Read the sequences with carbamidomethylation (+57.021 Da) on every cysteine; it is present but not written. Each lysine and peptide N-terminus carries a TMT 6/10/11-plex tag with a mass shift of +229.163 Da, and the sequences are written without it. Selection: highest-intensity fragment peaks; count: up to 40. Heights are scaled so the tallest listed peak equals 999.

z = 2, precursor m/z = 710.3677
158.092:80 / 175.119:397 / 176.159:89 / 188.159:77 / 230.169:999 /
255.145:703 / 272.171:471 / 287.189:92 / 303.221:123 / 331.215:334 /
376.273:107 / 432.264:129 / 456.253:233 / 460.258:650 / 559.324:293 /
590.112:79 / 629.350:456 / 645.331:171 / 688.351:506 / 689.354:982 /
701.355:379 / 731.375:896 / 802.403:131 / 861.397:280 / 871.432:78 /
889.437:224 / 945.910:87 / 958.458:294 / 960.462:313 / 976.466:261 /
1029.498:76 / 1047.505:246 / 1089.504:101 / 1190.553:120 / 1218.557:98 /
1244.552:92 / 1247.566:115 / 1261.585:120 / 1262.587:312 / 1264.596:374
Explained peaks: [(175.119, "y1 +R"), (272.171, "y2 +P"), (689.354, "y7"), (861.397, "y9 +GD"), (960.462, "y10 +V"), (1089.504, "y11 +E"), (331.215, "b1 +T"), (460.258, "b2 +E"), (559.324, "b3 +V"), (731.375, "b5 +GD"), (802.403, "b6 +A"), (889.437, "b7 +S"), (976.466, "b8 +S"), (1047.505, "b9 +A"), (158.092, "y1-NH3"), (255.145, "y2-NH3"), (871.432, "b7-H2O"), (958.458, "b8-H2O"), (1029.498, "b9-H2O"), (303.221, "a1"), (432.264, "a2"), (701.355, "parent-H2O++"), (230.169, "whole tag")]
Peptide call: TEVGDASSATPR
Conf.: 99%
Theoretical neutral mass: 1418.7204 Da
Mass error: +0.3 ppm
Matched intensity: 73%
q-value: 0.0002
From protein: EF-hand domain-containing protein (CHLRE_01g044250v5, A0A2K3E7M1)
Species: Chlamydomonas reinhardtii
Observed mass: 1418.721 Da

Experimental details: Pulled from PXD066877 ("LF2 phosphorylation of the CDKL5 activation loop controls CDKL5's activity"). The specimen is from Chlamydomonas reinhardtii. Conditions of this sample: method: TMT 6-plex, Q Exactive Plus. enzyme=trypsin. Spectra were acquired by HCD fragmentation.